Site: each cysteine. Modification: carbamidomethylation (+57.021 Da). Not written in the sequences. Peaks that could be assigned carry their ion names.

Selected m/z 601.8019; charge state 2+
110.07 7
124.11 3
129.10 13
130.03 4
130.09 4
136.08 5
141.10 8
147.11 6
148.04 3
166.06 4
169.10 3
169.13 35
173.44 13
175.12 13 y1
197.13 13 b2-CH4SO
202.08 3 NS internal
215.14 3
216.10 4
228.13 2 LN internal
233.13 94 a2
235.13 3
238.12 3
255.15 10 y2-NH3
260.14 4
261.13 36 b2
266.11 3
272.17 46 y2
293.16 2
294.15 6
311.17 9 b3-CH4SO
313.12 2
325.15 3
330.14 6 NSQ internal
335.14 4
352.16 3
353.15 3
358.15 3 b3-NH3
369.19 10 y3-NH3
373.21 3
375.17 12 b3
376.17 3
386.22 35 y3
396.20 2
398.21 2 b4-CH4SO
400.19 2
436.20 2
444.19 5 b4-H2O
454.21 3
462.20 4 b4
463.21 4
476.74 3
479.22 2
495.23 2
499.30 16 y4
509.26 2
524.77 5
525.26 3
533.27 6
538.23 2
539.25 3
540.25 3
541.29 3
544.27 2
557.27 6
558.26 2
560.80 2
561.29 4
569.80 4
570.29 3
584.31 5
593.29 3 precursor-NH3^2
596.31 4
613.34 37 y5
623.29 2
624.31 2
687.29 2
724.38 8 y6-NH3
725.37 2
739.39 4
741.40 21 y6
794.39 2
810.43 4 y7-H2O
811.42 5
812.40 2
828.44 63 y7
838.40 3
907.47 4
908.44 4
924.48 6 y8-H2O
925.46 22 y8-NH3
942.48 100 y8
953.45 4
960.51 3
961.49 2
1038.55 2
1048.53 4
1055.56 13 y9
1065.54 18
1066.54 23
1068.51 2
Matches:
* M(ox)LNSQNINPR, probability 99%
Modified residues: oxidation on M1
Monoisotopic mass: 1201.5874 Da
Mass error: +1.6 ppm
Share of listed intensity explained: 65%
Cleavages seen: 9 of 9
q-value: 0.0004
Protein: HipA domain protein (HMPREF0397_1250, D5RDG5)
Protein positions: 84-93
Species: Fusobacterium nucleatum
Observed mass: 1201.589 Da
Stretches of unproven order: none

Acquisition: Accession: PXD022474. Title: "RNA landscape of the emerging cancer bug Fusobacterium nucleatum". Sample organism: Fusobacterium nucleatum subsp. nucleatum ATCC 23726. Sample conditions: strain: ATCC 23726. Digestion protease: trypsin. Instrument and fragmentation method: Orbitrap Fusion, HCD.